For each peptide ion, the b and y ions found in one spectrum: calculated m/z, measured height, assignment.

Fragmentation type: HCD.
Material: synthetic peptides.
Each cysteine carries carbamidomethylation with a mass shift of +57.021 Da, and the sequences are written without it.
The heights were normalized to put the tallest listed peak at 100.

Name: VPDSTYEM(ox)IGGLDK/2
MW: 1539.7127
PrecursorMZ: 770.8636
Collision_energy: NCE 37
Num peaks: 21
147.113 30 y1
197.128 19 b2
262.140 50 y2
312.155 14 b3
375.224 13 y3
399.187 6 b4
432.245 34 y4
489.267 100 y5
521.250 1 y9^2
602.351 39 y6
663.298 2 b6
721.329 9 y13^2
749.386 17 y7
792.341 6 b7
878.429 18 y8
939.376 2 b8
1041.492 18 y9
1142.540 8 y10
1229.572 12 y11
1344.599 11 y12
1441.651 1 y13

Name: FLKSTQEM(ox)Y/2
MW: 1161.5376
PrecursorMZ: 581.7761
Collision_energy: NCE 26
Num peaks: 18
182.081 34 y1
261.160 42 b2
329.117 50 y2
353.200 2 b6^2
389.255 9 b3
417.721 30 b7^2
458.159 17 y3
476.287 5 b4
491.239 51 b8^2
577.334 8 b5
586.218 8 y4
687.265 3 y5
705.393 30 b6
774.297 16 y6
834.436 61 b7
902.392 100 y7
981.471 33 b8
1015.477 14 y8

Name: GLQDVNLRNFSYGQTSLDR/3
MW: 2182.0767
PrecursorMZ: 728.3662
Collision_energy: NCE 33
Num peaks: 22
171.113 19 b2
175.119 38 y1
290.146 3 y2
299.171 8 b3
414.198 8 b4
490.262 17 y4
513.267 3 b5
591.310 33 y5
719.368 15 y6
722.352 18 y12^2
776.390 60 y7
778.894 11 y13^2
835.916 56 y14^2
885.450 58 y15^2
896.495 2 b8
939.453 34 y8
942.964 100 y16^2
1006.993 67 y17^2
1010.538 8 b9
1026.485 24 y9
1244.638 4 b11
1287.596 4 y11

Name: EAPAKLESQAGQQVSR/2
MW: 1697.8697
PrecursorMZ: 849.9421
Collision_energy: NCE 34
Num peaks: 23
175.119 11 y1
201.087 9 b2
262.151 12 y2
298.140 7 b3
361.219 6 y3
369.177 3 b4
489.278 8 y4
610.356 8 b6
617.337 3 y5
665.857 23 y12^2
674.358 28 y6
701.376 6 y13^2
739.398 3 b7
745.395 29 y7
749.902 36 y14^2
785.421 5 y15^2
873.454 22 y8
960.486 73 y9
1089.528 95 y10
1202.612 100 y11
1330.707 21 y12
1401.745 14 y13
1498.797 8 y14

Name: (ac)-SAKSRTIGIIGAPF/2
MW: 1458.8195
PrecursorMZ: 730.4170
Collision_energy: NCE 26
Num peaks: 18
263.139 100 y2
334.176 4 y3
391.198 2 y4
478.780 3 b9^2
504.282 7 y5
535.322 8 b10^2
563.833 4 b11^2
572.315 1 b5
599.351 19 b12^2
647.878 3 b13^2
674.387 1 y7
786.447 3 b7
843.468 1 b8
956.552 10 b9
1069.636 9 b10
1126.658 4 b11
1131.652 2 y11
1197.695 54 b12

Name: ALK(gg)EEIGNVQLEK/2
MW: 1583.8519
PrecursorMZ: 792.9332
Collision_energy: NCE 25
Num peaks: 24
147.113 9 y1
276.155 12 y2
389.239 12 y3
427.266 58 b3
517.298 19 y4
556.309 15 b4
616.366 9 y5
655.359 3 b11^2
685.352 18 b5
700.873 100 y11^2
730.409 9 y6
757.415 14 y12^2
787.431 72 y7
798.436 28 b6
855.457 6 b7
900.515 39 y8
969.500 7 b8
1029.557 46 y9
1068.568 10 b9
1158.600 83 y10
1196.627 8 b10
1309.711 7 b11
1400.738 8 y11
1438.754 5 b12

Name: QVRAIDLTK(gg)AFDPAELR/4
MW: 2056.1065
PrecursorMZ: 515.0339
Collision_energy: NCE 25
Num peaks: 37
175.119 2 y1
228.134 2 b2
284.682 2 b5^2
288.203 13 y2
293.171 73 y5^2
342.195 8 b6^2
350.685 6 y6^2
398.737 4 b7^2
417.246 33 y3
421.223 1 y10^3
424.219 1 y7^2
449.261 5 b8^2
455.272 4 b4
488.283 23 y4
491.600 7 b12^3
523.951 1 b13^3
547.630 1 b14^3
568.357 7 b5
570.330 3 b9^2
580.807 20 y9^2
585.336 100 y5
605.849 5 b10^2
610.667 3 y15^3
631.330 30 y10^2
643.690 3 y16^3
679.383 5 b11^2
683.383 23 b6
687.872 6 y11^2
700.362 21 y6
736.896 22 b12^2
745.386 4 y12^2
785.423 1 b13^2
796.468 10 b7
820.941 2 b14^2
847.431 12 y7
897.515 7 b8
918.468 10 y8

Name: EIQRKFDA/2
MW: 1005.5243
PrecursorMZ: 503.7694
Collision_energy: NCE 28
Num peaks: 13
205.082 19 y2
243.134 7 b2
352.150 8 y3
382.706 16 y6^2
401.732 30 b6^2
439.248 31 y7^2
459.246 100 b7^2
480.245 4 y4
527.294 7 b4
636.346 15 y5
655.389 27 b5
764.405 54 y6
802.457 10 b6